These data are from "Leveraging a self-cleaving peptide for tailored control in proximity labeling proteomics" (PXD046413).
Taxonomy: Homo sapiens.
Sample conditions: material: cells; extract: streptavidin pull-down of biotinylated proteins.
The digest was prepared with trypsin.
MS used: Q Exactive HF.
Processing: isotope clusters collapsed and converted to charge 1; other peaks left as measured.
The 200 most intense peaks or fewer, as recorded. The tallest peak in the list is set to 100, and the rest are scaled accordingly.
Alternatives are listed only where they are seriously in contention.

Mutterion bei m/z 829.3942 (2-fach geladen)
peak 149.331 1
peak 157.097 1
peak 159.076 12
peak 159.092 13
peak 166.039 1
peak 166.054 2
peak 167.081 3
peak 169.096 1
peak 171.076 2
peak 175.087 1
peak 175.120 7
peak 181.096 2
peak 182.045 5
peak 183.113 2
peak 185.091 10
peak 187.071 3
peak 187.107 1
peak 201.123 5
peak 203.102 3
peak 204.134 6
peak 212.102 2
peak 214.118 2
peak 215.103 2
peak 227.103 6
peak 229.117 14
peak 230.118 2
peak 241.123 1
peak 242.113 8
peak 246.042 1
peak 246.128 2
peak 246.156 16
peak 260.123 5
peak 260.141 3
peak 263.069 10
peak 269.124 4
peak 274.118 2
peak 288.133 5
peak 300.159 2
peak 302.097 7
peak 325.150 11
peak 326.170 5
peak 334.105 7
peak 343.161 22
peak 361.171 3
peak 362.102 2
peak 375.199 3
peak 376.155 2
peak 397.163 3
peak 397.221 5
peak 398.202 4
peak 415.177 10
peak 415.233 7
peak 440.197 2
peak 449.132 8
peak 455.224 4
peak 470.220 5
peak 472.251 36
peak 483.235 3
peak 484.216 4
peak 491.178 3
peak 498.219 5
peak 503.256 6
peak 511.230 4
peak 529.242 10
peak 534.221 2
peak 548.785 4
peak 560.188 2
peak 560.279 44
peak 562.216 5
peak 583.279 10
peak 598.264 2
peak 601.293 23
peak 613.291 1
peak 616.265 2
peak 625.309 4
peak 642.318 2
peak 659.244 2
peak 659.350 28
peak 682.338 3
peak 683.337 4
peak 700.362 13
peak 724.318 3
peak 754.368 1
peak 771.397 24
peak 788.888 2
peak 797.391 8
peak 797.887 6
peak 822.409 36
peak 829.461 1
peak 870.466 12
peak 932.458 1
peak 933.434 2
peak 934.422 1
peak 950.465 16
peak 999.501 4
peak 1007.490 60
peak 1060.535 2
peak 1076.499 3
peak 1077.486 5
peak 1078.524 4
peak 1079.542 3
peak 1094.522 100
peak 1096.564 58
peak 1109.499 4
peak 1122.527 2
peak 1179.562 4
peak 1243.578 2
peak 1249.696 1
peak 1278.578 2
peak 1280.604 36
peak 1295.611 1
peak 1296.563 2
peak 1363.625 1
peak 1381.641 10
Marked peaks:
mz,ion
1096.564,y11
472.251,y5
771.397,y8
601.293,y6
229.117,b2
700.362,y7
870.466,y9
415.177,b4
583.279,y6-H2O
797.391,p-CH4SO²⁺
449.132,int DADM(+15.99)
334.105,int ADM(+15.99)
302.097,int DAD
415.233,y4
204.134,y2
797.887,p-CH4SO²⁺+i
397.221,y4-H2O
498.219,b5-CH4SO
562.216,b5
326.170,int PEV
201.123,a2
999.501,y10
548.785,y11²⁺
455.224,y5-NH3
398.202,y4-NH3
269.124,int GPN
683.337,y7-NH3
1079.542,y11-NH3
1243.578,y12
300.159,b3
534.221,a5
1122.527,b11-CH4SO
754.368,y8-NH3
613.291,y12-H2O²⁺
187.107,y2-NH3
Potential peptides:
- LDADM(+15.99)PEVAVEGPNGK - 0.99
Modified residues: oxidation on M5
Molecular formula: C69H112N18O27S
Monoisotopic mass: 1656.7665 Da
Intensity explained: 34%
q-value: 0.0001
Order taken from the database: L1-D2, P13-N14, G15-K16